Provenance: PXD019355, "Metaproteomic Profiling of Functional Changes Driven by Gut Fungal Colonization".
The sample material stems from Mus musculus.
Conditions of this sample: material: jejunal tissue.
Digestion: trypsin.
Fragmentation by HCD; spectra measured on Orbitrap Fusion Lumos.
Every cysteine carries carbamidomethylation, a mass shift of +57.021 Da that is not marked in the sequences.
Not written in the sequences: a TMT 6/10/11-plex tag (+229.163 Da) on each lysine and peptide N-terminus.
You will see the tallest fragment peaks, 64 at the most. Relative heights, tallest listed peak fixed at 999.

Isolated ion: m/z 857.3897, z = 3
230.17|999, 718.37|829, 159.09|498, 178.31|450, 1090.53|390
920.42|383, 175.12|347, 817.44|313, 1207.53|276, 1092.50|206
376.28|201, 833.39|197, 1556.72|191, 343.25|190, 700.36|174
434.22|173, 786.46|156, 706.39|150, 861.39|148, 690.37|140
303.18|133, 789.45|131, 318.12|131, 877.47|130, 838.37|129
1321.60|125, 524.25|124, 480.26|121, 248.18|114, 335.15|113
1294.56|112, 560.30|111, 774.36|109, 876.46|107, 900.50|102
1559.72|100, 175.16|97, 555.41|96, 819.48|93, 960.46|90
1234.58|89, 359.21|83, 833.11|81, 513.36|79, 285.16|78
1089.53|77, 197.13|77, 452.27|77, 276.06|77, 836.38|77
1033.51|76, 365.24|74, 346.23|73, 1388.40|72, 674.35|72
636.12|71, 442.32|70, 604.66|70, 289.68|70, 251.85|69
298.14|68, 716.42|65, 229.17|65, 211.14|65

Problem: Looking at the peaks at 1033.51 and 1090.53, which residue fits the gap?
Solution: A gap of 57.02 fits glycine (G), residue mass 57.02.

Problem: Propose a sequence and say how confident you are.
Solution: GSWGTVCDDSWGISDANVVCR
Reliability: confident, 98%

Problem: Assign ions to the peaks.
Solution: 159.09 immonium W | 175.12 y1 | 230.17 tag ion | 276.06 internal-CD | 285.16 internal-ANV | 318.12 y2-NH3 | 335.15 y2 | 346.23 a2 | 434.22 y3 | 560.30 b3 | 690.37 a5 | 700.36 b5-H2O | 718.37 b5 | 789.45 a6 | 817.44 b6 | 833.39 y7 | 920.42 y8 | 1033.51 y9 | 1090.53 y10 | 1092.50 b8 | 1207.53 b9 | 1294.56 b10

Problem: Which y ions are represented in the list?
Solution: y1, y2, y3, y7, y8, y9 and y10.

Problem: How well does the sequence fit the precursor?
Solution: Theoretical m/z 857.3916; mass error -2.2 ppm.

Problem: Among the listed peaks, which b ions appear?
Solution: b3, b5, b6, b8, b9 and b10.